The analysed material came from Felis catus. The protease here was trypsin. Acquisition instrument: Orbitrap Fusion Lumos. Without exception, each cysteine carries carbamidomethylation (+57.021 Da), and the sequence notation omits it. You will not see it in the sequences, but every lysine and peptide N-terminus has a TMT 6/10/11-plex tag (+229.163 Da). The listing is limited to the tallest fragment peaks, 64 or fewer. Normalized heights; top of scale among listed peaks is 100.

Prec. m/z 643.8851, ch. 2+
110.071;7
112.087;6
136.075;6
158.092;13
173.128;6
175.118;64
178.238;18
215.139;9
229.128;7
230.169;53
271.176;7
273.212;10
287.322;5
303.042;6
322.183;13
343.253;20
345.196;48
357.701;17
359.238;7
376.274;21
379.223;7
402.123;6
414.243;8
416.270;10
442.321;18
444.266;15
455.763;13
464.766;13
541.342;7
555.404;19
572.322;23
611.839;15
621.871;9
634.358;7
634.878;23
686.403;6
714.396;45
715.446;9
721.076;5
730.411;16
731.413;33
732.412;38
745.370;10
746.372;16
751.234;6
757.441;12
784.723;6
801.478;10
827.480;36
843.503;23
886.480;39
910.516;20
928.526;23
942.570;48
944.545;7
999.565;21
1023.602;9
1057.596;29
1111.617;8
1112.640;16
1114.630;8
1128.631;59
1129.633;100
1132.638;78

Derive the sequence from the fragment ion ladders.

Precursor neutral mass is 1285.756 Da (m/z 643.8851, charge state 2+).

y-ion ladder, read starting at the C-terminus, from H2O plus a proton (19.018):
y1 175.118: +156.100 = R
y3 359.238: +184.120 = a gap (could be A + L/I, in either order)
y? 715.446: +356.208 = a gap of unknown composition
y? 843.503: +128.057 = Q
y? 942.570: +99.067 = V
The last y ion falls 344.19 short of MH+, which corresponds to D with the terminal +229.16

Reading the b ions from the N-terminus, with a proton (1.007) as the start:
b1 345.196: +344.189 = D with the terminal +229.16
b2 444.266: +99.070 = V
b3 572.322: +128.056 = Q
b5 714.396: +142.074 = possibly A + A
b6 827.480: +113.084 = L/I
b7 928.526: +101.046 = T
b9 1112.640: +184.114 = a gap (could be A + L/I, in either order)
Whole peptide (MH+, less water) minus the last b ion: 156.11 = R

From these steps alone: DVQ(142.074 Da)LT(184.114 Da)R. L = Leu or Ile.

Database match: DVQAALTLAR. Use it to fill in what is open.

142.074 = AA (calculated 142.074)
184.114 = LA (calculated 184.121)
The whole peptide comes to 1285.756 Da, against 1285.756 measured.

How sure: 0.99
Assigned peaks: 112.087 -> Imm-R-NH3, 158.092 -> y(1)-NH3+, 175.118 -> y(1)+, 229.128 -> y(2)-NH3+, 230.169 -> intact tag, 345.196 -> b(1)+, 359.238 -> y(3)+, 416.270 -> a(2)+, 444.266 -> b(2)+, 572.322 -> b(3)+, 634.878 -> prec-H2O++, 686.403 -> a(5)+, 714.396 -> b(5)+, 715.446 -> y(7)+, 827.480 -> b(6)+, 843.503 -> y(8)+, 910.516 -> b(7)-H2O+, 928.526 -> b(7)+, 942.570 -> y(9)+, 1023.602 -> b(8)-H2O+, 1112.640 -> b(9)+